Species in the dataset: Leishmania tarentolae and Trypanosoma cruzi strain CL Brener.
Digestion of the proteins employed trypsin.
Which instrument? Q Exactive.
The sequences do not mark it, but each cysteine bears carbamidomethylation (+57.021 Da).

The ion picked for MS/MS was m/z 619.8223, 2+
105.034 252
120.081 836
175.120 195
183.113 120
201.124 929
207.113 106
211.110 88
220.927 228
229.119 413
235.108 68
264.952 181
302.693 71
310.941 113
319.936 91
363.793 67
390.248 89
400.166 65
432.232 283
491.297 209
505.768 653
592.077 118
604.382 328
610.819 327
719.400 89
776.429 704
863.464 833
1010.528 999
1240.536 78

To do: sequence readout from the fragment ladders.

Neutral mass 1237.630 Da (precursor m/z 619.8223, 2+).

y ions: C-terminus first, starting mass water plus a proton (19.018):
y1 175.120: +156.102 = R
y3 390.248: +215.128 = a mass that would fit K + S
y4 491.297: +101.049 = T
y5 604.382: +113.085 = L/I
y6 719.400: +115.018 = D
y7 776.429: +57.029 = G
y8 863.464: +87.035 = S
y9 1010.528: +147.064 = F
From the last y ion to the intact peptide (MH+): 228.11 = a mass that would fit D + L/I, or E + V, or M + P

Putting the steps together: <gap 228.11>FSGDLT<gap 215.128>R. This is not a full sequence. Mass does not tell L from I, so L stands for either.

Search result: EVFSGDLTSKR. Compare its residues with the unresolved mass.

Gap 228.11 -> EV (228.111)
Gap 215.128 -> SK (215.127)
Peptide mass: 1237.630 Da (calculated).

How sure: confident, 99%
Peak labels: 1010.528 = y9, 201.124 = a2, 120.081 = F immonium, 863.464 = y8, 776.429 = y7, 505.768 = y9++, 229.119 = b2, 604.382 = y5, 610.819 = parent-H2O++, 432.232 = y8++, 491.297 = y4, 175.120 = y1, 207.113 = internal-FS-CO, 719.400 = y6, 390.248 = y3, 211.110 = b2-H2O, 302.693 = y5++, 235.108 = internal-FS